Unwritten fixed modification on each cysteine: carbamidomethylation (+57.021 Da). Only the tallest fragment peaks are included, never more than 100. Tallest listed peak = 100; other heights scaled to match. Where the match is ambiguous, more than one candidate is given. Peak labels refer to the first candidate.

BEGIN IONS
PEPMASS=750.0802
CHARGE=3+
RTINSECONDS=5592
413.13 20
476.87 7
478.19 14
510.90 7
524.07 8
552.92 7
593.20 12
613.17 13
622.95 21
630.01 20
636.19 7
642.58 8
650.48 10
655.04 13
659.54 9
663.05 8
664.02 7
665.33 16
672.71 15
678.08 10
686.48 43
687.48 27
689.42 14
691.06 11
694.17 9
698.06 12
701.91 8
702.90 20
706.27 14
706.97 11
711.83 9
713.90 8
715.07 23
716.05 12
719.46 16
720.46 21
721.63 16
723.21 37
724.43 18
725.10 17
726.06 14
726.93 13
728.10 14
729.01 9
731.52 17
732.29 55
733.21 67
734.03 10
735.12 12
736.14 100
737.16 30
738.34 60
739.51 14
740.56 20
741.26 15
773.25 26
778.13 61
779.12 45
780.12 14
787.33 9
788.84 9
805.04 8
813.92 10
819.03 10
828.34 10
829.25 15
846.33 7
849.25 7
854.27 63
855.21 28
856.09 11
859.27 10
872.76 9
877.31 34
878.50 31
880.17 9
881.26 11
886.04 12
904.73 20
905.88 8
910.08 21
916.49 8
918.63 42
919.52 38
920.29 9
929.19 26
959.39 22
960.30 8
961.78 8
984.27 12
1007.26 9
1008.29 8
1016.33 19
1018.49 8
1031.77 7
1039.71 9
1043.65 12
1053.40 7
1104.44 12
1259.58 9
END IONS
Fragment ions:
478.19	y(4)+
593.20	y(5)+ +D
778.13	y(7)+ +NA
877.31	y(8)+ +V
1104.44	y(10)+ +NL
552.92	y(10)++
918.63	y(17)++
413.13	b(4)+
686.48	b(13)++
736.14	b(14)++ +V
828.34	b(16)++ +NA
886.04	b(17)++ +D
959.39	b(18)++ +F
859.27	y(8)-H2O+
Potential peptides:
1. GLIEPISSTFVNLVNADFIAK (very likely)
Modified residues: none | Formula: C104H166N24O31 | Precursor mass error: +1.6 ppm | Matched intensity: 22% | Bonds covered: 7 of 20 | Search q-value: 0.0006 | Neutral mass: 2247.219 Da | Order not shown by the fragments: G1-E4, P5-V11, N12-L13, N15-A16, I19-K21

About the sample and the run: Protein digestion was performed with trypsin. Peptide fragmentation: CID. Expect fragment mass errors of up to 0.5 m/z.